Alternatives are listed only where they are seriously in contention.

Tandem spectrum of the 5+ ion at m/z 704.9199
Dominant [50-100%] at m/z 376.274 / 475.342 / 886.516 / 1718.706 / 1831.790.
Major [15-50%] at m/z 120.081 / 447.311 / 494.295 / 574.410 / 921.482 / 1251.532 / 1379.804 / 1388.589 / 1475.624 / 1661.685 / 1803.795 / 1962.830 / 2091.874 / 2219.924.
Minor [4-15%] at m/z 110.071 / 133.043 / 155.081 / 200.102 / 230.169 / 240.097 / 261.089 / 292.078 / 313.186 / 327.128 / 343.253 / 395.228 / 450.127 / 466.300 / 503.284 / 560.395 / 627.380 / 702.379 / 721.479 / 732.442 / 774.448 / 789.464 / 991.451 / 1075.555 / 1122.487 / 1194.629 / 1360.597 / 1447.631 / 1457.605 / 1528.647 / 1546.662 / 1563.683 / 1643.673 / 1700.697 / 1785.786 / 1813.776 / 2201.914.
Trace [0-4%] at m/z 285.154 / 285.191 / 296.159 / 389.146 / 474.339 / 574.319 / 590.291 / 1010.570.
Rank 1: [+229.1629]-IC[+57.0215]AQC[+57.0215]EMEHSADGLMEQMC[+57.0215]SSDFVVK[+229.1629]
Assignment confidence: 0.99
Precursor mass error: -1.3 ppm | Share of listed intensity explained: 73% | Protein's organism: Homo sapiens | Residues whose order the peaks leave open: C5-E6, M18-C19, S20-D22
Peak labels: 110.071 (immonium H), 120.081 (immonium F), 133.043 (immonium C(cam)), 200.102 (int AQ), 230.169 (whole tag), 261.089 (int EM), 292.078 (int MC[+57.0215]), 343.253 (b1+), 376.274 (y1+), 389.146 (int MEQ), 450.127 (int C[+57.0215]SSD), 475.342 (y2+), 503.284 (b2+), 574.319 (b3+), 574.410 (y3+), 702.379 (b4+), 721.479 (y4+), 991.451 (b6+), 1010.570 (y7+), 1122.487 (b7+), 1251.532 (b8+), 1360.597 (a9+), 1388.589 (b9+), 1447.631 (a10+), 1457.605 (b10-H2O+), 1475.624 (b10+), 1528.647 (b11-H2O+), 1546.662 (b11+), 1643.673 (b12-H2O+), 1661.685 (b12+), 1700.697 (b13-H2O+), 1718.706 (b13+), 1803.795 (a14+), 1813.776 (b14-H2O+), 1831.790 (b14+), 1962.830 (b15+), 2091.874 (b16+), 2201.914 (b17-H2O+), 2219.924 (b17+)

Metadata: The sample analysed here came from Homo sapiens. Digest: trypsin. Instrument = Q Exactive. Processing: isotope clusters collapsed and converted to charge 1; other peaks left as measured.